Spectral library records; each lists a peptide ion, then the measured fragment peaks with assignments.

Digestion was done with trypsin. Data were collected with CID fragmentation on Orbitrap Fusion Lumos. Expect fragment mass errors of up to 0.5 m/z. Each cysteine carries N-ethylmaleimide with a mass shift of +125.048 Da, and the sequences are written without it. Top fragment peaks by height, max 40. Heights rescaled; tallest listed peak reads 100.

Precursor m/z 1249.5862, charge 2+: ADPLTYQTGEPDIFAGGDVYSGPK
643.01	5	?
661.04	5	?
757.08	8	?
758.03	10	?
866.15	4	?
870.12	4	?
871.07	5	?
872.16	5	b8-18
879.05	6	?
879.75	5	?
890.18	12	b8
950.29	15	y10
969.22	4	?
1035.38	8	?
1051.45	7	y20^2
1058.38	13	b10-18
1076.36	38	b10
1097.47	20	y11
1103.31	5	?
1144.29	5	?
1147.53	9	y22-18^2
1156.43	32	b11-17 or y22^2
1187.34	5	?
1204.38	6	?
1210.60	7	y12
1213.82	8	?
1226.87	4	?
1231.77	25	?
1401.58	6	b13
1422.65	100	y14
1531.69	5	b14-17
1548.59	8	b14
1551.57	7	y15
1608.68	22	y16
1619.56	6	b15
1709.67	14	y17
1717.51	4	?
1772.70	5	?
1820.68	5	?
1837.70	6	y18
Chance of being right: 99%

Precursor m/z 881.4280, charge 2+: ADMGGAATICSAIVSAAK
376.27	12	y4
475.17	8	y5
489.10	8	?
491.16	10	?
503.03	17	b6
555.97	9	b7-18
574.10	18	b7
585.96	7	y11-18^2
588.00	16	y6
621.02	7	?
656.95	18	b8-18 or y13-18^2
675.07	15	b8
698.33	11	?
713.66	7	y15-18^2
746.17	18	y8
753.21	8	?
767.91	7	?
770.09	38	b9-18
788.15	54	b9
789.19	13	b9 M+1
824.86	12	?
847.90	8	?
859.43	10	?
863.39	39	?
872.28	30	parent-18^2
974.36	100	y9
998.17	9	b10-18
1016.34	10	b10
1040.60	8	?
1087.44	76	y10
1156.44	9	b12-18
1174.13	12	b12
1188.55	95	y11
1206.59	13	?
1259.54	58	y12
1273.66	7	?
1321.77	8	?
1368.58	8	b14-18
1386.59	11	b14
1387.66	7	?
Chance of being right: 99%